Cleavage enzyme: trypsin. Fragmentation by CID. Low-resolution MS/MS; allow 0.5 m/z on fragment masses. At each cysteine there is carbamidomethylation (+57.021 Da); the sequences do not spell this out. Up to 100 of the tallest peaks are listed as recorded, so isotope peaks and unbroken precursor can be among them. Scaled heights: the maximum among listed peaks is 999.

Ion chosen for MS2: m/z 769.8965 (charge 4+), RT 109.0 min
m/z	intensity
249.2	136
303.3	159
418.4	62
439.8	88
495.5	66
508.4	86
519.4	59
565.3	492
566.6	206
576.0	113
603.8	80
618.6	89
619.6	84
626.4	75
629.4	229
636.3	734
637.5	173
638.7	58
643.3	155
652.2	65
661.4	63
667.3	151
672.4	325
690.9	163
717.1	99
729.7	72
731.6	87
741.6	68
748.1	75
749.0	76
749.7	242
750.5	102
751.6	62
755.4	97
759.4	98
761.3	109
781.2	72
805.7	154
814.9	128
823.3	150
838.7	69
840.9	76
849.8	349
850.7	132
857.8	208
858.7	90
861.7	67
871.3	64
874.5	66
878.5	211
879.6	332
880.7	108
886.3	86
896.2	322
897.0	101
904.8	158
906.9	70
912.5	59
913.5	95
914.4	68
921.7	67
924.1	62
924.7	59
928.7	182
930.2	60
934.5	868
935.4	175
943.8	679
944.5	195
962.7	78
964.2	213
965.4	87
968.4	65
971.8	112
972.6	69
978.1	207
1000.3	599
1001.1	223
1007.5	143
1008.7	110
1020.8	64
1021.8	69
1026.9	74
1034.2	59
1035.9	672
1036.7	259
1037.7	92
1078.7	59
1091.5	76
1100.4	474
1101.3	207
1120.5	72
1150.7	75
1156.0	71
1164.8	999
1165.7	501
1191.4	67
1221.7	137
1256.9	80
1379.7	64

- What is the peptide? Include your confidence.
  YIDDRPYNITQHQLQLAEEIAFDRK
Reliability: very strong

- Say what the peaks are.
  b19++	1164.8
y23+++ or b15-H2O++	934.5
y5	636.3
b15++	943.8
b17++	1035.9
b16++	1000.3
y4	565.3
b18++	1100.4
y14++	849.8
b14++	879.6
y22+++	896.2
y6 or b12-H2O++	749.7
y16++	964.2
y7	878.5
y21+++	857.8
y5 isotope	637.5
y2	303.3
y16+++	643.3
y20+++	805.7
b16+++	667.3
b13++	823.3
y8	1007.5
a2	249.2
b9++	576.0
y12++	717.1
y15++	913.5
y7++	439.8
b21++	1256.9
b10++	626.4
y13++	781.2
b11	1379.7
y17++	1020.8
y3	418.4
b8++	519.4
y9	1078.7

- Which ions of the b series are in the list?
  b8, b9, b10, b11, b13, b14, b15, b16, b17, b18, b19 and b21.

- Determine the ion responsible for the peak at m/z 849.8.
  The ion at m/z 849.8 is y14++, corresponding to the last 14 residues (HQLQLAEEIAFDRK), charge 2+.

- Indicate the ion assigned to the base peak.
  m/z 1164.8 corresponds to b19++, i.e. the first 19 residues (YIDDRPYNITQHQLQLAEE), charge 2+.

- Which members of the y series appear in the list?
  y2, y3, y4, y5, y7, y8, y9, y12, y13, y14, y15, y16, y17, y20, y21 and y22.